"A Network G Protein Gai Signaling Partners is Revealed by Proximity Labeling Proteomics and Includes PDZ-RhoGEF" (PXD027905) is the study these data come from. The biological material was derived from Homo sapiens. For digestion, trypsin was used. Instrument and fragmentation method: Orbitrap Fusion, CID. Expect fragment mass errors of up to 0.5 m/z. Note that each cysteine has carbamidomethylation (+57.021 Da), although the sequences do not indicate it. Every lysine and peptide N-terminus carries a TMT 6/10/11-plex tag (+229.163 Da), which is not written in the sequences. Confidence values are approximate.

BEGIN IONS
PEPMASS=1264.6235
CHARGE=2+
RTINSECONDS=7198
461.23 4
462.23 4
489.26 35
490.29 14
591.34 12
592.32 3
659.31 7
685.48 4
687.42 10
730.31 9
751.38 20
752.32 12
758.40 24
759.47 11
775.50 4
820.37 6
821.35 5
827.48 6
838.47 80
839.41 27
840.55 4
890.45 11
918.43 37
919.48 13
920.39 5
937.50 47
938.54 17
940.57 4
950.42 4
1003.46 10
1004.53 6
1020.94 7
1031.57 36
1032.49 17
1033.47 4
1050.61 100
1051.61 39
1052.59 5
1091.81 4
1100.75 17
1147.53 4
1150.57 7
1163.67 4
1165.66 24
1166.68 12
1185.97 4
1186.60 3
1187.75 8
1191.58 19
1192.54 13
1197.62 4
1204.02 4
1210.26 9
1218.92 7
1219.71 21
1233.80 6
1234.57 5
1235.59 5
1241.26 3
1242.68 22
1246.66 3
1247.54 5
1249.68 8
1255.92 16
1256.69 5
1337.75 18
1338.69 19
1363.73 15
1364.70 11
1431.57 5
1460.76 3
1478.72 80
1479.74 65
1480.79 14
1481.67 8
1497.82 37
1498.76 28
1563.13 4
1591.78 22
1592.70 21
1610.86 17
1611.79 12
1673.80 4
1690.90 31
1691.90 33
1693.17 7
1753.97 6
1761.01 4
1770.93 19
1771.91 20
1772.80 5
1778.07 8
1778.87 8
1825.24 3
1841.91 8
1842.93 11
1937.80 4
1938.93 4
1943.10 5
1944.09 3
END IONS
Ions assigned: [(1050.61, "y7"), (838.47, "y5"), (1478.72, "b11"), (1479.74, "b11 13C"), (937.50, "y6"), (1051.61, "y7 13C"), (1497.82, "y11"), (918.43, "b6"), (1031.57, "b7"), (489.26, "b2"), (1691.90, "b13 13C"), (1690.90, "b13"), (1498.76, "y11 13C"), (839.41, "y5 13C"), (1165.66, "y8"), (758.40, "b5"), (1591.78, "b12"), (1592.70, "b12 13C"), (751.38, "y4"), (1771.91, "y13 13C"), (1770.93, "y13"), (1191.58, "b8"), (1337.75, "y10"), (938.54, "y6 13C"), (1100.75, "y17^2"), (1032.49, "b7 13C"), (1610.86, "y12"), (1255.92, "precursor-18^2"), (1363.73, "b10"), (1192.54, "b8 13C"), (591.34, "y3"), (1166.68, "y8 13C"), (1611.79, "y12 13C"), (752.32, "y4 13C"), (1842.93, "y14 13C"), (759.47, "b5 13C"), (890.45, "a6"), (1364.70, "b10 13C"), (1003.46, "a7"), (687.42, "b4"), (1249.68, "y9-17"), (1841.91, "y14"), (659.31, "a4"), (820.37, "y5-18"), (1943.10, "y15"), (461.23, "a2"), (1937.80, "b15"), (1938.93, "b15 13C"), (1673.80, "b13-17"), (1147.53, "y8-18"), (1163.67, "a8"), (592.32, "y3 13C"), (1460.76, "b11-18"), (1944.09, "y15 13C")]
Proposed sequence: VCPTACICATDIVSCTNK
Conf.: 99%
Modified residues: only the fixed ones
Chemical formula: C98[13C]8H180N26[15N]2O34S4
Error: +0.6 ppm
Bonds covered: 14 of 17
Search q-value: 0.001
From protein: Amphoterin-induced protein 2 (AMIGO2, Q86SJ2)
Precursor neutral mass: 2527.232 Da